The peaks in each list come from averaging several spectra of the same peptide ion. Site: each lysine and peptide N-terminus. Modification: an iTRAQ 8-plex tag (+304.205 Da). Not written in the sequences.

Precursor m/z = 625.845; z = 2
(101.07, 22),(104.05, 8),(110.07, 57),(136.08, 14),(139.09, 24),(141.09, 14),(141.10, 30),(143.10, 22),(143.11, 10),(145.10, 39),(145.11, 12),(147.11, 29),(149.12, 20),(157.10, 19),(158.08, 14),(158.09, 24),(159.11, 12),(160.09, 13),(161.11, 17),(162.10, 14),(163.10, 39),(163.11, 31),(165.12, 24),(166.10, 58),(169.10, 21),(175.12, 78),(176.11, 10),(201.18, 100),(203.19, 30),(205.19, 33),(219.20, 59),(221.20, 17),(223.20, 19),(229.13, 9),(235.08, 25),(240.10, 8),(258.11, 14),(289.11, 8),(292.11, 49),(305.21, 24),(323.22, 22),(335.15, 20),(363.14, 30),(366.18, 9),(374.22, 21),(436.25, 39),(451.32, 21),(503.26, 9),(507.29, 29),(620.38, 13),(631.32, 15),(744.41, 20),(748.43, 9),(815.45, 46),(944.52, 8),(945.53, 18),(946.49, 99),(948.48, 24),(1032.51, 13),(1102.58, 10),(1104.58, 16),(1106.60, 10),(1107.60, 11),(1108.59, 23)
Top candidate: MAIQEQAR
Match confidence: 99%
Molecular formula: C45[13C]7H91N16[15N]O16S; Theoretical neutral mass: 1249.6756 Da; Explained intensity: 23%; Bond coverage: 6 of 7; Protein: Exu regulon transcriptional regulator (exuR, P0ACL2); Protein positions: 125-132; Taxon: Escherichia coli
Interpreted peaks: 101.07 is Q immonium; 104.05 is M immonium; 158.09 is y1-NH3; 175.12 is y1; 229.13 is y2-NH3; 305.21 is intact tag; 374.22 is y3; 436.25 is b1; 503.26 is y4; 507.29 is b2; 620.38 is b3; 631.32 is y5; 744.41 is y6; 748.43 is b4; 815.45 is y7

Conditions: The sample comes from Escherichia coli. Fragment ions were generated by HCD.